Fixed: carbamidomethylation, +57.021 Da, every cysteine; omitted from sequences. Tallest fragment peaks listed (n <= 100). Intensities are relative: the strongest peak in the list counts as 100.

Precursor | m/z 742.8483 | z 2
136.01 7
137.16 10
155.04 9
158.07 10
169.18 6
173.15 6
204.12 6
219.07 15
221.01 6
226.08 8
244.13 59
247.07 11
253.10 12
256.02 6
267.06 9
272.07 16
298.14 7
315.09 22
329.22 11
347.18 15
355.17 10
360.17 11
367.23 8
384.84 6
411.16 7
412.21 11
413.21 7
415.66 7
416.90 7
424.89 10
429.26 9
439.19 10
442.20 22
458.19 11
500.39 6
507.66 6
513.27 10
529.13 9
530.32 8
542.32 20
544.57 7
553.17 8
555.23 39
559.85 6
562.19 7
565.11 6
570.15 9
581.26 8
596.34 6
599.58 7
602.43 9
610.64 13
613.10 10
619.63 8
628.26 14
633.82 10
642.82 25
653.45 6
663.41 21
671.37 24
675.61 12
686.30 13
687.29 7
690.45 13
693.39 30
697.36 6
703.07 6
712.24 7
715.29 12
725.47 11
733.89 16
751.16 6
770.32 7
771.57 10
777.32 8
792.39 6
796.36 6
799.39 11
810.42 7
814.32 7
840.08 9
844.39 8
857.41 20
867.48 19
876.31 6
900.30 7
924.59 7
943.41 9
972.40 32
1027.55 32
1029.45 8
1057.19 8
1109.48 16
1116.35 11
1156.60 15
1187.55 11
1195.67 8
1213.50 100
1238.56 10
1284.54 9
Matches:
#1 VFEHDSVELNCK[Label:13C(6)15N(2)] (secure)
Modified residues: a heavy SILAC label on K12; Calculated monoisotopic mass: 1483.6857 Da; Error: -2.4 ppm; Bond coverage: 11 of 11; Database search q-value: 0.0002; Source protein: S-formylglutathione hydrolase (ESD, P10768); Protein's organism: Homo sapiens; Order not shown by the fragments: none
Matched peaks: 137.16 [y1-H2O+], 155.04 [y1+], 219.07 [a2+], 247.07 [b2+], 298.14 [y2-NH3+], 315.09 [y2+], 411.16 [y3-H2O+], 429.26 [y3+], 513.27 [b4+], 542.32 [y4+], 555.23 [y9++], 628.26 [b5+], 671.37 [y5+], 693.39 [y11++], 697.36 [b6-H2O+], 715.29 [b6+], 733.89 [precursor-H2O++], 770.32 [y6+], 796.36 [b7-H2O+], 814.32 [b7+], 857.41 [y7+], 943.41 [b8+], 972.40 [y8+], 1109.48 [y9+], 1238.56 [y10+]

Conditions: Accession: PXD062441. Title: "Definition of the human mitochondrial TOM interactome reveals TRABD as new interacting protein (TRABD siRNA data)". The analysed material came from Homo sapiens. Sample conditions: strain: HEK293 Flp-In T-REx; material: whole cell lysate; medium: SILAC DMEM high glucose with 10% dialyzed FBS; time: 72 h after siRNA transfection; silac mix: TRABD siRNA versus non-targeting siRNA. Proteins were cut into peptides with trypsin. Instrument and fragmentation method: Orbitrap Ascend, HCD. Expect fragment mass errors of up to 0.5 m/z.